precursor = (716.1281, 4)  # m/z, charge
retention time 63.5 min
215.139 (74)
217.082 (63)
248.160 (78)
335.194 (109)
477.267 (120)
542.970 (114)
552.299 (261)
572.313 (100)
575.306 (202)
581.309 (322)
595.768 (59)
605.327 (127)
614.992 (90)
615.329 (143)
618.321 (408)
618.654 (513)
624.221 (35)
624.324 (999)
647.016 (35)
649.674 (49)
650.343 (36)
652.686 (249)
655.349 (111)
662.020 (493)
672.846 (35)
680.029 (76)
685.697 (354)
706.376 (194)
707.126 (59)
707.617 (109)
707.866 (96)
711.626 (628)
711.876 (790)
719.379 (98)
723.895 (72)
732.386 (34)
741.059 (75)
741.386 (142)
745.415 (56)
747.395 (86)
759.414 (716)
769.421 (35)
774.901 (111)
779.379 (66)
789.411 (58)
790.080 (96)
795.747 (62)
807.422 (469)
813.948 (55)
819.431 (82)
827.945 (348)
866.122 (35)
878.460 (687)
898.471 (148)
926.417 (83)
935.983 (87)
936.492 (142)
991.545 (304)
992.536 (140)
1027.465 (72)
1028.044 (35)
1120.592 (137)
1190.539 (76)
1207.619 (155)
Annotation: [(248.160, "y2 +TK"), (335.194, "y3 +S"), (477.267, "y5 +AA"), (605.327, "y6 +Q"), (706.376, "y7 +T"), (807.422, "y8 +T"), (878.460, "y9 +A"), (991.545, "y10 +I"), (1120.592, "y11 +E"), (1207.619, "y12 +S"), (672.846, "y13²⁺ +H"), (655.349, "y19³⁺"), (769.421, "b6"), (898.471, "b7 +E"), (723.895, "b12²⁺"), (759.414, "b13²⁺ +A"), (827.945, "b14²⁺ +H"), (552.299, "b14³⁺"), (581.309, "b15³⁺ +S"), (935.983, "b16²⁺ +E"), (624.324, "b16³⁺"), (662.020, "b17³⁺ +I"), (1028.044, "b18²⁺ +A"), (685.697, "b18³⁺"), (719.379, "b19³⁺ +T"), (795.747, "b21³⁺ +TQ"), (819.431, "b22³⁺ +A"), (789.411, "y8-H2O"), (711.626, "p-H2O⁴⁺"), (711.876, "p-NH3⁴⁺"), (217.082, "internal-SE"), (936.492, "b16²⁺ M+1")]
Match: LQRLEEEHRAALAHSEIATTQAASTK (0.99)
Modified residues: none
Elemental formula: C120H201N39O42
Precursor mass error: +1.5 ppm
Backbone bonds with an ion: 15 of 25
Protein: Plectin (Plec, Q9QXS1)
Taxon: Mus musculus
Observed mass: 2860.483 Da

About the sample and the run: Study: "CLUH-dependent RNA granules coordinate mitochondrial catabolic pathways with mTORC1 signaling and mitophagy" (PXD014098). The sample derives from Mus musculus. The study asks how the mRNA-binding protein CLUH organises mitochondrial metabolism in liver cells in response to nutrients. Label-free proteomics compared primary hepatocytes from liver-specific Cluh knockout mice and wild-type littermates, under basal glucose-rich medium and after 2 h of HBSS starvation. Sample details: material: primary hepatocytes; genotype: liver-specific Cluh knockout. The digestion used trypsin. MS2 spectra: HCD, acquired on Q Exactive.